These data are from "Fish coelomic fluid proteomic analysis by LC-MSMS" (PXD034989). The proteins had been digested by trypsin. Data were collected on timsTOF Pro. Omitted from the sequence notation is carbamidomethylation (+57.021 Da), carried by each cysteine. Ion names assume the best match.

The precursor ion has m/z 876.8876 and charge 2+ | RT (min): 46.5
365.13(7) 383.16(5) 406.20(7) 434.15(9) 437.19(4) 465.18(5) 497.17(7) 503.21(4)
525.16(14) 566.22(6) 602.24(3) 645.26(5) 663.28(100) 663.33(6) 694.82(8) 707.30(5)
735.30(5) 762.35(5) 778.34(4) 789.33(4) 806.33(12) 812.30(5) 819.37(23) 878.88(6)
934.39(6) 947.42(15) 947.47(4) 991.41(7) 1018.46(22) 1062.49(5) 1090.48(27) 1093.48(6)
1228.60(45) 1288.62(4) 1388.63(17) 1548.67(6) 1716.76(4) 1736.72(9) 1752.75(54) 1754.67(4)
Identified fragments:
y4: 406.20
y5 +C: 566.22
y6 +P: 663.28
y7 +V: 762.35
y8 +G: 819.37
y9 +Q: 947.42
y10 +A: 1018.46
y12 +PL: 1228.60
y13 +C: 1388.63
y13²⁺: 694.82
y14 +C: 1548.67
b3 +FGC: 365.13
b4 +C: 525.16
b6 +PL: 735.30
b7 +A: 806.33
b8 +Q: 934.39
b9 +G: 991.41
b10 +V: 1090.48
y6-H2O: 645.26
a4: 497.17
a6: 707.30
a7: 778.34
a10: 1062.49
prec: 1752.75
Peptide call: FGCCPLAQGVPCSDGK
Reliability: 90%
Other contenders: none close
Mods: only the fixed ones | Theoretical neutral mass: 1751.7429 Da | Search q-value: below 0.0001